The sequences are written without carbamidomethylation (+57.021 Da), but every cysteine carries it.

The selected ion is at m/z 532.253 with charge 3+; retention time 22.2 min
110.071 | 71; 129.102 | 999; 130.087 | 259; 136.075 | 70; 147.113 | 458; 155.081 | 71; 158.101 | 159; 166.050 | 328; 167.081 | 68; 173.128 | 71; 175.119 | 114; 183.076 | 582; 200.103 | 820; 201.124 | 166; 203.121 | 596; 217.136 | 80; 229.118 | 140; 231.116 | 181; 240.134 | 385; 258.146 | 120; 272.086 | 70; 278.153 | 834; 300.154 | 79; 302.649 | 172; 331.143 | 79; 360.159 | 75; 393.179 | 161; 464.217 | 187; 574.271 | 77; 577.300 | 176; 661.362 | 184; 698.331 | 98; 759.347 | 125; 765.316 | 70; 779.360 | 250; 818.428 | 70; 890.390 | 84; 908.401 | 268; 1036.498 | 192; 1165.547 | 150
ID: AQMVEKESDLADMK
How sure: 0.99
Next best: -
Modifications: none | Elemental formula: C65H111N17O25S2 | Explained intensity: 81% | Cleavages seen: 11 of 13 | Observed mass: 1593.737 Da | Order not shown by the fragments: A1-Q2, S8-D9
Peak annotations:
mz,ion
147.113,y1
278.153,y2
393.179,y3
464.217,y4
577.300,y5
779.360,y7
908.401,y8
1036.498,y9
1165.547,y10
698.331,y12(2+)
200.103,b2
331.143,b3
129.102,y1-H2O
130.087,y1-NH3
890.390,y8-H2O
574.271,y10-H2O(2+)
183.076,b2-NH3
201.124,internal VE-CO
203.121,internal MV-CO
229.118,internal VE
231.116,internal MV
240.134,internal EK-H2O
258.146,internal EK
300.154,internal DLA
360.159,internal MVE

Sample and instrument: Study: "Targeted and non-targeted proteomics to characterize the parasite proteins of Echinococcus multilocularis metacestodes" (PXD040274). Sample from Echinococcus multilocularis. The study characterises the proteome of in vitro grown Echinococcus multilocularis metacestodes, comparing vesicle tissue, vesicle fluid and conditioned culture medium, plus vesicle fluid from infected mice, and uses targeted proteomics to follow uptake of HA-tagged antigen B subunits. Sample conditions: material: metacestode vesicle tissue; method: nanoLC C18, Q Exactive, data-dependent label-free. The digesting enzyme was trypsin. Which fragmentation method? HCD.